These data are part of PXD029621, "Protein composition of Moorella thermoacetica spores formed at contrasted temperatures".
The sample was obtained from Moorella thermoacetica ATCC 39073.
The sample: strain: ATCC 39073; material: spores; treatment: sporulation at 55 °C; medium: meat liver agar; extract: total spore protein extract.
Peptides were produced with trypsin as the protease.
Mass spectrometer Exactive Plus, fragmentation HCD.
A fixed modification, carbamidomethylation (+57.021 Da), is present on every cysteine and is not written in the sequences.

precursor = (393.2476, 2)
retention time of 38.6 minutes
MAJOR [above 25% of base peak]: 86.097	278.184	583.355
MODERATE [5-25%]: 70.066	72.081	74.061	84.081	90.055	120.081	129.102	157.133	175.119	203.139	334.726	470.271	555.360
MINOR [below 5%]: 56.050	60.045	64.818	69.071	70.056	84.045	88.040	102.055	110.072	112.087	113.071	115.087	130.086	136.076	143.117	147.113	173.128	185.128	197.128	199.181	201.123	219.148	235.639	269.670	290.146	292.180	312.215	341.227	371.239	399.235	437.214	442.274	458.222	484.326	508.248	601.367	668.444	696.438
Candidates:
1. ALREILA | fairly confident, 95%
Mods: none
Calculated mass: 784.4807 Da
Explained intensity: 61%
Bonds covered: 5 of 6
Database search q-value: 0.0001
Residues the ladder does not order: A1-L2
Peak labels:
mz,ion
84.045,imm. E-H2O
86.097,imm. L/I
90.055,y1
102.055,imm. E
112.087,imm. R-NH3
157.133,a2
185.128,b2
203.139,y2
235.639,b4^2+
292.180,b5^2+
341.227,b3
399.235,int(LRE)
442.274,a4
470.271,b4
555.360,a5
583.355,b5
601.367,y5
668.444,a6
696.438,b6